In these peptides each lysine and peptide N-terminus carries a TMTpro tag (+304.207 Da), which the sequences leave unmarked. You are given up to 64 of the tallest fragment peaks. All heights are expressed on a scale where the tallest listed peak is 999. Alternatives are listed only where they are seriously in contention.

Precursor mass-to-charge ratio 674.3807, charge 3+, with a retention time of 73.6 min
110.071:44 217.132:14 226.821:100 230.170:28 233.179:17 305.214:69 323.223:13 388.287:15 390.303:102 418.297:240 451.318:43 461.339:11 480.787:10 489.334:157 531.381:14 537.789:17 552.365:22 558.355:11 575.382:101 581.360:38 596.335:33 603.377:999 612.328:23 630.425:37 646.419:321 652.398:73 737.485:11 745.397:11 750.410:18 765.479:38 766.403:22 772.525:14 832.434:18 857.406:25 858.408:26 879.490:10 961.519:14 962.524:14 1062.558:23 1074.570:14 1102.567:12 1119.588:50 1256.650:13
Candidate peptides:
#1 LYAIHGTNANFGIGLR: probable
Mods: only the fixed ones; Formula: C86[13C]7H146N24[15N]2O24; Calculated monoisotopic mass: 2020.1179 Da; Error: +1.2 ppm; Matched intensity: 26%; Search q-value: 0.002
Labelled peaks: 110.07 Imm-H; 305.21 intact tag; 390.30 a1; 418.30 b1; 581.36 b2; 652.40 b3; 737.49 a4; 765.48 b4; 961.52 y9; 962.52 y9 isotope; 1062.56 y10; 1102.57 y11-NH3; 1119.59 y11; 1256.65 y12

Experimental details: Cleavage enzyme: trypsin. Source instrument: Orbitrap Fusion Lumos.